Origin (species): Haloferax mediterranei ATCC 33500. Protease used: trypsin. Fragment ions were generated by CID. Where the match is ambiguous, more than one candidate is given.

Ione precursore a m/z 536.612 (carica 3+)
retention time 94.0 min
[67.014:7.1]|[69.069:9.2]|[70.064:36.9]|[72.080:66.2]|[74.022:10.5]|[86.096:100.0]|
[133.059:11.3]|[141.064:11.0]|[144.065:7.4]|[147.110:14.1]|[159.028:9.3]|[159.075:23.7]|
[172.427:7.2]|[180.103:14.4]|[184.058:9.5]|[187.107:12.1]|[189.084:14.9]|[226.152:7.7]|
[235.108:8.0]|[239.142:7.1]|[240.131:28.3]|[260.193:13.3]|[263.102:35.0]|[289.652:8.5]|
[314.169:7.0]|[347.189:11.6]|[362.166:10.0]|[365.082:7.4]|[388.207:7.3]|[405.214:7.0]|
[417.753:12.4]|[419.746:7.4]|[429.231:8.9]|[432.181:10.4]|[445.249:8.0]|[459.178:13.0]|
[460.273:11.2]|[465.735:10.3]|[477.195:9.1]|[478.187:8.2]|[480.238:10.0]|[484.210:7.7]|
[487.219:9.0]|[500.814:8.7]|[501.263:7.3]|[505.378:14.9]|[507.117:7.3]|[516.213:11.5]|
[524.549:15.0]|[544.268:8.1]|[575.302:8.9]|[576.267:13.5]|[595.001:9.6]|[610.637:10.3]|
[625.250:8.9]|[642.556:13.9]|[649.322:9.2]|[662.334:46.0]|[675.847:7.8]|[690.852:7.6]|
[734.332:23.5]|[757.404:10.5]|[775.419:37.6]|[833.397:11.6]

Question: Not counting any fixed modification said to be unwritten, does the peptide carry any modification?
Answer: Negative.

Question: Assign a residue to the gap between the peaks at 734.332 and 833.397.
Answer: The peaks are 99.065 apart, matching valine (V) with residue mass 99.068.

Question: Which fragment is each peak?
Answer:
| m/z | ion |
|---|---|
| 72.080 | imm. V |
| 86.096 | imm. L/I |
| 141.064 | b2-H2O |
| 147.110 | y1 |
| 159.075 | b2 |
| 235.108 | internal-FD-CO |
| 240.131 | b3-H2O |
| 263.102 | internal-FD |
| 314.169 | internal-VDV |
| 347.189 | y3 |
| 388.207 | y7++ |
| 405.214 | b4 |
| 429.231 | y8-NH3++ |
| 460.273 | y4 |
| 477.195 | internal-FDVD |
| 575.302 | y5 |
| 662.334 | y6 |
| 675.847 | y12++ |
| 734.332 | b7 |
| 757.404 | y7-H2O |
| 775.419 | y7 |
| 833.397 | b8 |

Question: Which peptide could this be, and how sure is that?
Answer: GTVFDVDVLSDIAEK 0.99

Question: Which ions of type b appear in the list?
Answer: b2, b4, b7 and b8.

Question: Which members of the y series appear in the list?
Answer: y1, y3, y4, y5, y6, y7 and y12.